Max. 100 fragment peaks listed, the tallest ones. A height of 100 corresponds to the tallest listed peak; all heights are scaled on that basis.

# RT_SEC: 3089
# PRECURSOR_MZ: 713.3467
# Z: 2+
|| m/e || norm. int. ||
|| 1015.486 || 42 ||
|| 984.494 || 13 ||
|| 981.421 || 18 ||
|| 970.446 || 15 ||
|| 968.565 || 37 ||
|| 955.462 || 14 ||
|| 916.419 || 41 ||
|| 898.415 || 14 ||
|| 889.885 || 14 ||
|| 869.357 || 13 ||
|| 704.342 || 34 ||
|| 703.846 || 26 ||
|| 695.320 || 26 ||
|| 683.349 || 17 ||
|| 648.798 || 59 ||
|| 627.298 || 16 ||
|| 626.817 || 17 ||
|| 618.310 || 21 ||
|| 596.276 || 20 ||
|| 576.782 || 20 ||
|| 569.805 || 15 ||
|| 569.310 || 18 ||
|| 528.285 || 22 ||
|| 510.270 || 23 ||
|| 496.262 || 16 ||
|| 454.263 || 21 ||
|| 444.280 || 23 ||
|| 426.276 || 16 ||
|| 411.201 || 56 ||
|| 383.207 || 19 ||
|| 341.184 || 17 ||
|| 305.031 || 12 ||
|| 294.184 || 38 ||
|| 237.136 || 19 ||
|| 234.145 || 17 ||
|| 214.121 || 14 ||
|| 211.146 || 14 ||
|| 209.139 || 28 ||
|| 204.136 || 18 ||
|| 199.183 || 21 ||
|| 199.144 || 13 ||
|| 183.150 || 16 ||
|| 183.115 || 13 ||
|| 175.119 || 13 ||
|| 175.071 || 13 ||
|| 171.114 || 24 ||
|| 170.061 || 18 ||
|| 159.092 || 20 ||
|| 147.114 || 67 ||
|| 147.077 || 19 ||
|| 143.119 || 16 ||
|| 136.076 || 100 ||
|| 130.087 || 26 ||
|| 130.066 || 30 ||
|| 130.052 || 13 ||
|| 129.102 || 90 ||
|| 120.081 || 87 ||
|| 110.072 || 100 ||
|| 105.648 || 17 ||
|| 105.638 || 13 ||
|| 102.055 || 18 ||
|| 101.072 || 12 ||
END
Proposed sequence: SSVHVSWDAYFK (almost certain, 99%)
Mods: none
Species: Saccharomyces cerevisiae
Precursor neutral mass: 1424.679 Da
Cleavage: one end was not made by the enzyme
Order taken from the database: S6-D8, A9-Y10
Fragment annotation: 147.114 y1, 294.184 y2, 528.285 y4, 916.419 y7, 1015.486 y8, 576.782 y9++, 175.071 b2, 411.201 b4, 510.270 b5, 898.415 b8, 129.102 y1-H2O, 130.087 y1-NH3, 147.077 a2, 383.207 a4, 704.342 precursor-H2O++, 209.139 internal VH-CO, 237.136 internal VH, 110.072 imm H, 120.081 imm F, 136.076 imm Y, 159.092 imm W

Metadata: Sample: Saccharomyces cerevisiae. The sample: material: mitochondria; genotype: fmp40 deletion; method: Orbitrap Exploris 480, DDA positive mode. Proteins were proteolysed with trypsin. Dissociation method: HCD.